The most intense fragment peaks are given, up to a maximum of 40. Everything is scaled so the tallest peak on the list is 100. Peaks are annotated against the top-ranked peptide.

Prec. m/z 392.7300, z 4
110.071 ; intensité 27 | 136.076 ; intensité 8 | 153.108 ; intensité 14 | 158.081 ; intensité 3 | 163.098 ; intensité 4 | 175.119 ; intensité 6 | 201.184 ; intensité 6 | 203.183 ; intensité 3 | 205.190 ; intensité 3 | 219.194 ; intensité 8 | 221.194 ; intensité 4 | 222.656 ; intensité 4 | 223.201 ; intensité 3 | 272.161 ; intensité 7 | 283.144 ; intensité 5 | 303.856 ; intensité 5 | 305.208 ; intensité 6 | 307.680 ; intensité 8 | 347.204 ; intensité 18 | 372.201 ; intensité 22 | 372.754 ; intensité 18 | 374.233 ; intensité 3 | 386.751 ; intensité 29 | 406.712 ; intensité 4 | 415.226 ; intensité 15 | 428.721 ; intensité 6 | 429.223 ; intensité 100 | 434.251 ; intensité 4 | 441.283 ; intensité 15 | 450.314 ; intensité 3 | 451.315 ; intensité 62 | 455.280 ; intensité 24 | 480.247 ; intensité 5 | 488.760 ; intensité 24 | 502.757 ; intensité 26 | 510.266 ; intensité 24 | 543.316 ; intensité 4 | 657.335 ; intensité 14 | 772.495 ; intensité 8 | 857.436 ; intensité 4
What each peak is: 451.32: y1 +K[iTRAQ8plex], 543.32: b2 +[iTRAQ8plex]-TH, 272.16: b2²⁺, 307.68: b3²⁺ +A, 372.20: b4²⁺ +E, 857.44: b5 +N, 429.22: b5²⁺, 502.76: b6²⁺ +F, 110.07: imm H, 305.21: cleaved tag
Proposed peptide: [iTRAQ8plex]-THAENFLK[iTRAQ8plex] 99%
Modifications: an iTRAQ 8-plex tag on the N-terminus and an iTRAQ 8-plex tag on K8 | Formula: C57[13C]14H114N18[15N]2O19 | Calculated mass: 1566.8980 Da | Precursor mass error: -4.5 ppm | Intensity explained: 48% | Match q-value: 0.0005 | Source protein: SEC63 domain-containing protein (PTTT1_LOCUS16388, A0A8J9TJ48) | Protein positions: 380-387 | Protein's organism: Phaeodactylum tricornutum | Measured neutral mass: 1566.891 Da

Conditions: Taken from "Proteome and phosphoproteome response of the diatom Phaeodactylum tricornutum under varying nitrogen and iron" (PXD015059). The specimen is from Phaeodactylum tricornutum. Sample conditions: material: cells. The proteins had been digested by trypsin. The data come from LTQ Orbitrap Velos.